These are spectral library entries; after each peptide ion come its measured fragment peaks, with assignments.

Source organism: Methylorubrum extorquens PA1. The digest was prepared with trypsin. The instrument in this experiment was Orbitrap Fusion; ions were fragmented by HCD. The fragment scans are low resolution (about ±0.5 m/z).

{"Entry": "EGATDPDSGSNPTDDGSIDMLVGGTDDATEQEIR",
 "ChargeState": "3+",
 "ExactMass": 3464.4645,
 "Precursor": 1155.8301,
 "mzs": [1291.54,1031.50,175.08,545.33,801.41,417.26,775.41,474.25,907.75,1292.63,568.12,1032.40,323.05,288.20,674.37,802.40,961.56,917.48,758.94,695.96,846.48,850.02,646.43,217.06,1344.67,956.53,776.31,1076.47,1235.66,1274.73,675.26,456.09,908.53,1013.53,1273.61,528.32,258.04,569.04,687.25,637.58,686.29,1585.65,619.17,1142.08,331.21,1234.65,783.35,756.40,1077.54,438.15,546.21,359.17,373.31,324.14,918.74,558.21,847.45,1177.63,998.87,773.36,1014.53,1340.76,899.21,247.05],
 "intensities": [100.00,98.10,75.05,69.92,67.72,64.16,62.40,55.32,49.76,49.44,49.24,45.95,45.51,44.85,42.65,41.46,39.62,39.28,38.09,35.84,35.67,34.91,33.84,33.18,31.57,31.45,29.93,29.69,28.42,27.22,26.56,25.44,25.32,25.17,24.76,24.11,23.95,22.86,21.53,21.48,21.47,21.17,20.04,19.79,19.51,19.43,19.03,19.01,18.81,18.49,18.31,17.77,17.04,16.89,16.85,16.75,16.63,16.60,16.47,16.43,16.31,16.02,15.83,15.70],
 "label": ["y12+","b11+","y1+","y4+","","y3+","y6+","b5+","","y12+ M+1","","b11+ M+1","","y2+","y5+","","y8+","b10+","b16++","y13++","y7+","b18-H2O++","y12++","","b14+","","y6+ M+1","y9+","","","","","","","y12-H2O+","y4-NH3+","b3+","","","","b7+","b17-H2O+","","","a4+","y11+","","","y9+ M+1","","y4+ M+1","b4+","","","","","y7+ M+1","y10+","","b8+","","","",""]}
Reliability: 0.99

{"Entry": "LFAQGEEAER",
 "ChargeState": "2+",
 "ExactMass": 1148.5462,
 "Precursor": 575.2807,
 "mzs": [233.11,690.38,889.45,261.05,120.09,186.09,818.52,737.44,890.48,865.48,566.97,557.75,200.18,691.33,175.12,332.16,1036.56,504.27,375.12,801.28,219.10,819.44,169.06,650.35,400.84,436.75,633.49,183.11,445.30,800.41,285.16,854.56,964.64,129.21,233.94,552.86,409.63,738.30,566.16,468.23,347.28,526.90,519.24,406.67,388.27,487.28,564.96,158.05,262.10,848.53,460.50,358.10,349.13,226.05,631.28,424.10,289.14,660.00,286.95,157.12,228.13,304.14,510.14,386.06],
 "intensities": [100.00,84.42,66.21,63.04,46.73,35.42,27.22,24.23,23.17,19.06,16.11,15.03,14.05,13.38,13.11,12.08,11.36,10.89,10.45,10.39,9.77,8.86,8.78,8.61,8.47,8.39,8.25,8.06,8.01,7.99,7.39,7.09,6.34,6.18,5.95,5.90,5.88,5.85,5.82,5.61,5.58,5.47,5.12,5.11,4.97,4.79,4.71,4.61,4.54,4.43,4.43,4.42,4.35,4.34,4.33,4.32,4.31,4.28,4.17,4.05,3.97,3.96,3.96,3.96],
 "label": ["a2+","y6+","y8+","b2+","imm. F","","y7+","","y8+ M+1","","","","","y6+ M+1","y1+","b3+","y9+","y4+","y3+","y7-NH3+","","y7+ M+1","","","y7-H2O++","","y5+","","y8++","y7-H2O+","","","","","","","","","","","","","","","","y4-NH3+","","y1-NH3+","","","","y3-NH3+","","","","","","","","y1-H2O+","","","",""]}
Reliability: 0.99

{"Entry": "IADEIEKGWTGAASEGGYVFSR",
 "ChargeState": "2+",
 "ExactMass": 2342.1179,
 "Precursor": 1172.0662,
 "mzs": [1163.23,1544.70,1168.53,785.60,1200.59,994.02,129.19,671.18,808.06,1072.52,1140.57,857.64,596.09,1348.01,1131.43,701.44,897.69,1428.02,649.87,1164.84,302.15,958.27,1042.55,262.19,856.38,406.14,1047.44,1301.71,1050.24,762.39,988.86,528.88,1150.64,842.77,530.50,687.00,719.09,789.27,863.83,983.74,954.45,982.89,813.67,229.23,522.38,593.88,1143.59,1056.91,799.56,510.40,818.24,999.53,941.20,928.61,1163.87,1082.46,1138.30,806.83,935.84,881.04,1310.66,731.27,395.14,1027.59],
 "intensities": [100.00,76.59,63.41,53.76,53.71,48.90,46.78,45.61,41.51,40.20,37.37,36.34,35.22,34.66,34.17,33.51,33.37,32.98,32.10,31.90,31.83,31.00,30.90,30.83,29.98,29.93,29.49,29.39,28.93,28.44,28.15,27.49,26.80,26.76,26.61,26.56,26.44,26.22,26.15,25.90,25.73,25.63,25.37,25.10,25.05,24.94,24.89,24.88,24.85,23.99,23.76,23.41,23.30,22.98,22.88,22.43,22.43,22.11,21.80,21.55,21.49,21.38,21.35,20.94],
 "label": ["prec-H2O++","y15+","","y7+","y12+","","","y5+ or b6+","","y10+","","","","","","","","","","","","y18++","b9+","y2+","b8+","","","y13+","","","","","","","","","","","","","","","","","","","b10+ or y11+","","b7+ or b16-H2O++","","","","","","","","","","","","","","",""]}
Reliability: 0.99